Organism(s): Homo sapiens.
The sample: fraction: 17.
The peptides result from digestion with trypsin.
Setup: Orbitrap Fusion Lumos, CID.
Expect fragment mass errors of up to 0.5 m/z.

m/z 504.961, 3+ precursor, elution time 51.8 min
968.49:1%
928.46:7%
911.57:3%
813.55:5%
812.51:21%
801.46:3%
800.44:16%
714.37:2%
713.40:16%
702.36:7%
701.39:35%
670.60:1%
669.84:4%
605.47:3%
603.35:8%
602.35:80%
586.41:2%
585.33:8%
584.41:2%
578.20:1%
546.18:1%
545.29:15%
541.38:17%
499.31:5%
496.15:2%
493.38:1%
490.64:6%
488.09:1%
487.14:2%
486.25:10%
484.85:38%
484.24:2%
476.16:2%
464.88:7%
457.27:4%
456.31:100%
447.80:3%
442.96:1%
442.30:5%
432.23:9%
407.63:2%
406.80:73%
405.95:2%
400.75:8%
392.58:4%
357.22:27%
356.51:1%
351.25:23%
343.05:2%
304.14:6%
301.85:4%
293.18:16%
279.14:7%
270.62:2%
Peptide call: (tmt)-QQVQVVGLQER (secure, 99%)
Chemical formula: C62[13C]4H114N19[15N]O20 | Theoretical neutral mass: 1511.8623 Da | Bonds covered: 9 of 10 | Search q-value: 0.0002 | Taxon: Homo sapiens | Observed mass: 1511.861 Da | Residues the ladder does not order: Q1-Q2
Peaks accounted for: 456.31 -> b6++; 602.35 -> y5; 406.80 -> b5++; 484.85 -> b7++; 701.39 -> y6; 357.22 -> b4++; 351.25 -> y6++; 812.51 -> b5; 541.38 -> b8++; 800.44 -> y7; 713.40 -> b4; 545.29 -> y4; 486.25 -> b2; 432.23 -> y3; 585.33 -> b3; 400.75 -> y7++; 603.35 -> y5 iso1; 464.88 -> y8++; 928.46 -> y8; 702.36 -> y6 iso1; 304.14 -> y2; 813.55 -> b5 iso1; 669.84 -> b10++; 301.85 -> y5++; 801.46 -> y7 iso1; 911.57 -> b6; 605.47 -> b9++; 714.37 -> b4 iso1; 586.41 -> b3 iso1; 487.14 -> b2 iso1; 546.18 -> y4 iso1